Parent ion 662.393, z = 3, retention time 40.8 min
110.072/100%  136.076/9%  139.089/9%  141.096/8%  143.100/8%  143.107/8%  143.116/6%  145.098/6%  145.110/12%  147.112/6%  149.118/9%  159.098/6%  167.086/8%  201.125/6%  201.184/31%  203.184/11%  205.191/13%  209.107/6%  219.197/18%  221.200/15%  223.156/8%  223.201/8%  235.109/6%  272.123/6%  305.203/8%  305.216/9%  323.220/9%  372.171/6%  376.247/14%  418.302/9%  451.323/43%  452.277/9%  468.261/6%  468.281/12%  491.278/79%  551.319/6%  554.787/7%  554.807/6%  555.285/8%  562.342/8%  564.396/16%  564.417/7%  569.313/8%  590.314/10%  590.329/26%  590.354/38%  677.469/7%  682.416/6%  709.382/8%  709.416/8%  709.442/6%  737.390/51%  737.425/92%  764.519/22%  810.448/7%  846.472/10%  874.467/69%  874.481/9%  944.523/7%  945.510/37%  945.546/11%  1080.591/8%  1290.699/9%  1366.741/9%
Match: (itraq8)-ADVFHAYLSLLK(itraq8)
How sure: 99%
Modified residues: an iTRAQ 8-plex tag on the N-terminus and an iTRAQ 8-plex tag on K12
Monoisotopic mass: 1984.1607 Da
Bonds covered: 10 of 11
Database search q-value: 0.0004
Protein's organism: Felis catus
Ions assigned:
ion	m/z
imm(H)	110.072
imm(Y)	136.076
int. LS	201.125
int. AY	235.109
cleaved tag	305.216
b1	376.247
y1	451.323
b2	491.278
b7²⁺	554.787
b7²⁺ 13C	555.285
a3	562.342
y2	564.396
b3	590.354
a4	709.416
b4	737.425
y4	764.519
b5	874.467
b6	945.510
b9-H2O	1290.699

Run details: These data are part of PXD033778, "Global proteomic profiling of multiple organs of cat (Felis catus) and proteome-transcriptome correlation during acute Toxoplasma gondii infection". Sample species: Felis catus. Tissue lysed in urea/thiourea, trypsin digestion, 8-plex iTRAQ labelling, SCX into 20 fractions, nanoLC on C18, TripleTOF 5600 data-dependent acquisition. Conditions of this sample: time: 7 days post-infection. Protein digestion was performed with trypsin. Instrument of acquisition: TripleTOF 5600.